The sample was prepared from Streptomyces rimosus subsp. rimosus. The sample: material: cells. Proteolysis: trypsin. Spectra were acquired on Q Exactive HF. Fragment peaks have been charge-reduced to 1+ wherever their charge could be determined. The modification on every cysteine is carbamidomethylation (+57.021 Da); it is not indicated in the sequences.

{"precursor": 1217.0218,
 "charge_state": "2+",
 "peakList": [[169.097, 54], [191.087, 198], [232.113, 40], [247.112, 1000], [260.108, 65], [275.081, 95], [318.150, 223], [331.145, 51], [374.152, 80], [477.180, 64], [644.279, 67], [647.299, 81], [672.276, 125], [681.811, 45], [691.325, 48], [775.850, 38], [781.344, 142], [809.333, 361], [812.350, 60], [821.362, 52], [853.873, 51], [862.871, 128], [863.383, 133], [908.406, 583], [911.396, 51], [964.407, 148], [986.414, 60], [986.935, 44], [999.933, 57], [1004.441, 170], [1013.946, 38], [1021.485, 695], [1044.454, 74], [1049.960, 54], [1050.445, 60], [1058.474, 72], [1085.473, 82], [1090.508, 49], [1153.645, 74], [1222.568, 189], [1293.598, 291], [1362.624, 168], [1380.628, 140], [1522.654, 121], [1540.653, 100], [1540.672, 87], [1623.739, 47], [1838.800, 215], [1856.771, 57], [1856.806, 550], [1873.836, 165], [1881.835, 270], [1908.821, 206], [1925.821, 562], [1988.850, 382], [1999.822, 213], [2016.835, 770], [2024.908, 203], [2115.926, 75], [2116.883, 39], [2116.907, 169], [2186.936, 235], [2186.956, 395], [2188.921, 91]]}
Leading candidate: YDAANHHVISNASCTTNCVAPM
Certainty: secure, 99%
Monoisotopic mass: 2432.0307 Da | Error: -0.7 ppm | Bond coverage: 13 of 21 | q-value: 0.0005 | Measured neutral mass: 2432.029 Da
Marked peaks: {"int(AP)": 169.097, "int(CV-28)": 232.113, "y2": 247.112, "int(CV)": 260.108, "int(NC)": 275.081, "y3": 318.150, "int(CVA)": 331.145, "int(NCV)": 374.152, "int(CTTN)": 477.180, "a6": 644.279, "b12^2+": 647.299, "b6": 672.276, "b13-18^2+": 681.811, "a7": 781.344, "b7": 809.333, "b15-18^2+": 812.350, "b15^2+": 821.362, "b16-18^2+": 862.871, "b16-17^2+": 863.383, "b8": 908.406, "b9": 1021.485, "b20-17^2+": 1085.473, "b10-18": 1090.508, "b11": 1222.568, "b12": 1293.598, "b13-18": 1362.624, "b13": 1380.628, "b14-18": 1522.654, "b14": 1540.653, "b17-18": 1838.800, "b17": 1856.806, "y17-17": 1881.835, "a18": 1988.850, "b18-17": 1999.822, "b18": 2016.835, "b19": 2115.926, "b20": 2186.936}